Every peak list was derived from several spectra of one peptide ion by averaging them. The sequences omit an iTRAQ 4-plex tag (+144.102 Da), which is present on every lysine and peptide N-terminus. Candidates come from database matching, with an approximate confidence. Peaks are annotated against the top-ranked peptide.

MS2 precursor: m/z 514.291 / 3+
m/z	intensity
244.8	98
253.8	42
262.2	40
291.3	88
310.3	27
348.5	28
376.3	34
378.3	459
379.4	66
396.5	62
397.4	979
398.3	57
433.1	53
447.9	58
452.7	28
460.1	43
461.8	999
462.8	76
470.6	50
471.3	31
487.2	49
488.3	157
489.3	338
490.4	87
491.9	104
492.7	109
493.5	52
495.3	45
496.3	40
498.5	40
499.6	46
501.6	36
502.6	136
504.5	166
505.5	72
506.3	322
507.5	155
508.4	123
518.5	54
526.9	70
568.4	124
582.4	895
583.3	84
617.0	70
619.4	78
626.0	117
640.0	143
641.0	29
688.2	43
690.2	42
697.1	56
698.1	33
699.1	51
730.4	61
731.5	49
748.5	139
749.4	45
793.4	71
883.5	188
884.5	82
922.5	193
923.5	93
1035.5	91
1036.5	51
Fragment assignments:
  291.3 y1
  310.3 y4 2+
  378.3 y2
  379.4 y2 isotope
  397.4 b5 2+
  461.8 b6 2+
  488.3 y3-H2O
  489.3 y3-NH3
  490.4 y3-NH3 isotope
  506.3 y3
  518.5 b7 2+
  582.4 b8 2+
  619.4 y4
  626.0 b9 2+
  730.4 y5-H2O
  748.5 y5
  749.4 y5 isotope
  793.4 b5
  922.5 b6
  923.5 b6 isotope
  1035.5 b7
  1036.5 b7 isotope
Suggested sequence: RLTYDEIQSK - 0.99
Mods: only the fixed ones; Calculated mass: 1539.8500 Da; Matched intensity: 65%; Backbone bonds with an ion: 5 of 9

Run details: The sample originates from Arabidopsis thaliana. Ion dissociation was performed by CID. The fragment scans are low resolution (about ±0.5 m/z).